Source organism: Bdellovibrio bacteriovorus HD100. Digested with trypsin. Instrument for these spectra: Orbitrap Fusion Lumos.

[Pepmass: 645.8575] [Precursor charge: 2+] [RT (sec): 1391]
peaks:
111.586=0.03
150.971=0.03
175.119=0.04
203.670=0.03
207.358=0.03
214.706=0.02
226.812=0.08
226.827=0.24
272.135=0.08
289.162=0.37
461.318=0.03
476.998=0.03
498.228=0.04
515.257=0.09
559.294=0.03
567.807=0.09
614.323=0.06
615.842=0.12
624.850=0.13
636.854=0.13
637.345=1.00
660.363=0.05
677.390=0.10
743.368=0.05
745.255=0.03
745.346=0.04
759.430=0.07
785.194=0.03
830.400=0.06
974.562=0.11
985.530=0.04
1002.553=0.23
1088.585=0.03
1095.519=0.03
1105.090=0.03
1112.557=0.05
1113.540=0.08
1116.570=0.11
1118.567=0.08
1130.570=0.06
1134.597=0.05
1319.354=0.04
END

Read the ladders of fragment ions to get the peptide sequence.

Converting the precursor at m/z 645.8575 (2+) to neutral mass gives 1289.700 Da.

Reading the y ions from the C-terminus, with water plus a proton (19.018) as the start:
y1 175.119: +156.101 = R
y2 289.162: +114.043 = N
y4 515.257: +226.095 = a gap that may be E + P (this step gives no order)
y5 614.323: +99.066 = V
y6 743.368: +129.045 = E
y7 830.400: +87.032 = S
Last y -> MH+ (whole peptide): 460.31 = R with the terminal +304.21

Reading from the N-terminal end, the b series starts at a proton (1.007):
b1 461.318: +460.311 = R with the terminal +304.21
b3 677.390: +216.072 = a gap that may be D + T, or E + S (this step gives no order)
b? 1002.553: +325.163 = a stretch that the mass alone does not identify
Gap between the last b ion and the whole peptide (MH+, less water): 270.14 = a gap that may be N + R (this step gives no order)

Partial sequence: (tmtpro)-RSEV<226.095>NR.

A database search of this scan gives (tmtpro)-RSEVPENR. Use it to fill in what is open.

226.095 Da is PE, whose residues add up to 226.095.
Whole peptide: calculated 1289.701 Da, measured 1289.700.

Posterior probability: 99%
Ions assigned:
m/z 175.119: y1
m/z 272.135: y2-NH3
m/z 289.162: y2
m/z 461.318: b1
m/z 498.228: y4-NH3
m/z 515.257: y4
m/z 614.323: y5
m/z 636.854: prec-H2O²⁺
m/z 637.345: prec-NH3²⁺
m/z 660.363: b3-NH3
m/z 677.390: b3
m/z 743.368: y6
m/z 759.430: b4-NH3
m/z 830.400: y7
m/z 974.562: a6
m/z 985.530: b6-NH3
m/z 1002.553: b6